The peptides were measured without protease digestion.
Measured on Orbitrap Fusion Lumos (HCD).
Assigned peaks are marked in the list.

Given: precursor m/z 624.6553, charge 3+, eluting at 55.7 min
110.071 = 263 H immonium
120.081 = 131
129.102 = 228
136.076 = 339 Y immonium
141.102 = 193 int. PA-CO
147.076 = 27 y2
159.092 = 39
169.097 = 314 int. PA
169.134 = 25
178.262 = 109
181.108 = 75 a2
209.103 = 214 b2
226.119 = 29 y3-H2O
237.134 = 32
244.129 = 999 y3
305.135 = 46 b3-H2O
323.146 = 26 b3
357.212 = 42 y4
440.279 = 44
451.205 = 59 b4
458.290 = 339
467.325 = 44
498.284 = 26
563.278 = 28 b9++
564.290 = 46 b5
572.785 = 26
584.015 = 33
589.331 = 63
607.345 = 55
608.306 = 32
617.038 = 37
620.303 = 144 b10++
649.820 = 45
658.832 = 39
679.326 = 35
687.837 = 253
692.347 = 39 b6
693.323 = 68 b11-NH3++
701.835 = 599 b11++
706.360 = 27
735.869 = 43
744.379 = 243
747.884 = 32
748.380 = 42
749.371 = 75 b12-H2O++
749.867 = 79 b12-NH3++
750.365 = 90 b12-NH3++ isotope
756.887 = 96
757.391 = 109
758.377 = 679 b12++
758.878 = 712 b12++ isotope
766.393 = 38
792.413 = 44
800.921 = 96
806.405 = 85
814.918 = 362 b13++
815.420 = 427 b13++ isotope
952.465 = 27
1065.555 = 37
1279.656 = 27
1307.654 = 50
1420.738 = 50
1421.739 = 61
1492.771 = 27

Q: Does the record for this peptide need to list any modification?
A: No.

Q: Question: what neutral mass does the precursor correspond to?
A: 1870.944 Da, which is the difference m/z − 1.00728 multiplied by 3.

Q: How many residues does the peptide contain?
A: A total of 16 residues.

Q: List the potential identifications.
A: HANQLQNYRNYLLPAG
Assignment confidence: very strong, 99%

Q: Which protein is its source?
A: TP53-binding protein 1 (TP53BP1, Q12888), residues 1836 to 1851.